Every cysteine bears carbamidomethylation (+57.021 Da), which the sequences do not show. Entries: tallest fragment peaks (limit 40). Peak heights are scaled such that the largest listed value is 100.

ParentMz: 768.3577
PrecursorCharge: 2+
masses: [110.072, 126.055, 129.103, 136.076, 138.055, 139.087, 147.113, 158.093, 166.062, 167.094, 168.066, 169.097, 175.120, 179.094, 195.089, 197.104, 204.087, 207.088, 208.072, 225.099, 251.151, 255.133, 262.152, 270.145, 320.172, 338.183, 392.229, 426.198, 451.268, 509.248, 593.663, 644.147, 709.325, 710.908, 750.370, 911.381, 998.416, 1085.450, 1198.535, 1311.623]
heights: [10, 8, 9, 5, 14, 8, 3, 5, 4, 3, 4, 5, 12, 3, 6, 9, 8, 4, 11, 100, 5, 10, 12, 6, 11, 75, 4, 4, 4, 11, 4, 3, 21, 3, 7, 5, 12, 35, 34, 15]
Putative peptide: SHLLSSSDAEGNYR
Confidence: secure, 99%
Calculated monoisotopic mass: 1534.7012 Da | Intensity explained: 72% | Cleavages seen: 9 of 13 | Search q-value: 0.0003 | Protein: Nucleosome-remodeling factor subunit BPTF (BPTF, Q12830) | Observed mass: 1534.701 Da
Peak labels:
y1	175.12
y4	509.25
y6	709.33
y8	911.38
y9	998.42
y10	1085.45
y12	1311.62
b2	225.10
b3	338.18
b4	451.27
b12	1198.54
y1-NH3	158.09
b2-H2O	207.09
b3-H2O	320.17
a2	197.10
internal HL	251.15
imm H	110.07
imm Y	136.08

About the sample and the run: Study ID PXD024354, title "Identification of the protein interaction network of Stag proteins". Sample origin: Homo sapiens. Proteins were cut into peptides with trypsin. Spectrometer: Q Exactive. Fragment peaks have been charge-reduced to 1+ wherever their charge could be determined.